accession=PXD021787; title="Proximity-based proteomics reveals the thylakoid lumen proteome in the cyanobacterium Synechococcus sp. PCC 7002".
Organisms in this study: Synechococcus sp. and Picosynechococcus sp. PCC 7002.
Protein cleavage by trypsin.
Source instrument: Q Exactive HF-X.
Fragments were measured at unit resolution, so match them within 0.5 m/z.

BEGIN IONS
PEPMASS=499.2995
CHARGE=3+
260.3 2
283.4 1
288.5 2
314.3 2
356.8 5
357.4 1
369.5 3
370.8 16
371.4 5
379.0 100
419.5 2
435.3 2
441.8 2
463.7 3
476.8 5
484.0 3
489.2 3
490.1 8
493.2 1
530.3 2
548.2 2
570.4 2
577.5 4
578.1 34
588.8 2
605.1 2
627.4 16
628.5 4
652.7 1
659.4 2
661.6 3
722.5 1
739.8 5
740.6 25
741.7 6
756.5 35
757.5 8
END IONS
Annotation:
ion	m/z
y5	659.4
y6	756.5
y6^2	379.0
b6	570.4
b7	627.4
b8	740.6
b8^2	370.8
b9^2	419.5
b10^2	484.0
b12^2	605.1
b13^2	661.6
b7+i	628.5
b8+i	741.7
y6+i	757.5
Peptide candidates: {"KVAASIGLPEEIIR": "confident, 99%"}
Mods: none
Chemical formula: C67H118N18O20
Precursor mass error: -0.2 ppm
Explained intensity: 70%
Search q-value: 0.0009
Measured neutral mass: 1494.877 Da
Residues the ladder does not order: K1-I6, E11-I12